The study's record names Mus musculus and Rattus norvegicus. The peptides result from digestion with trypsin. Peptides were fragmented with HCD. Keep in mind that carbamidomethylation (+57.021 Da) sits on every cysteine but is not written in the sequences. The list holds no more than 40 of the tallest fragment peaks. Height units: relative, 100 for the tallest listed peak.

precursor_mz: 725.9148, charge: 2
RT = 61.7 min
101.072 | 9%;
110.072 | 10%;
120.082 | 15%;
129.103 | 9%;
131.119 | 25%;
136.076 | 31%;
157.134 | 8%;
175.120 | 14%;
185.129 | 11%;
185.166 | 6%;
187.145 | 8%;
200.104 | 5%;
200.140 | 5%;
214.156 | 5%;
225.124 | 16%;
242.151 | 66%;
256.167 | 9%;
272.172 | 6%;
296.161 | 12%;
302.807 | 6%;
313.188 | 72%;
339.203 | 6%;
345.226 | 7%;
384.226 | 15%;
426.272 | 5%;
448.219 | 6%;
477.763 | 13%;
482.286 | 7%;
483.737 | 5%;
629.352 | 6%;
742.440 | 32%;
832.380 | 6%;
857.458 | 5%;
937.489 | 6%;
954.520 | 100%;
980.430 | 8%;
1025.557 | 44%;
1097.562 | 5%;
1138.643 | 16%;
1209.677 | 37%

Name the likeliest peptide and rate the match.
LQALAPDLFHGLR [high]

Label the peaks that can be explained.
101.07 imm. Q, 110.07 imm. H, 120.08 imm. F, 157.13 AL-CO internal, 175.12 y1, 185.13 AL internal, 200.10 QA internal, 214.16 a2, 225.12 b2-NH3, 242.15 b2, 256.17 ALA internal, 296.16 b3-NH3, 313.19 b3, 345.23 y3, 384.23 QALA internal, 426.27 b4, 477.76 y8^2, 482.29 y4, 629.35 y5, 742.44 y6, 937.49 y8-NH3, 954.52 y8, 1025.56 y9, 1138.64 y10, 1209.68 y11

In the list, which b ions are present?
b2, b3 and b4.

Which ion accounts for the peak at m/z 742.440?
The peak at m/z 742.440 comes from y6, that is, the last 6 residues (LFHGLR), charge 1+.

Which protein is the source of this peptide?
Leucine-rich repeat transmembrane neuronal protein 1 (Lrrtm1, Q8K377, Mus musculus), residues 149 to 161 (not unique: other genes encoding it, 1).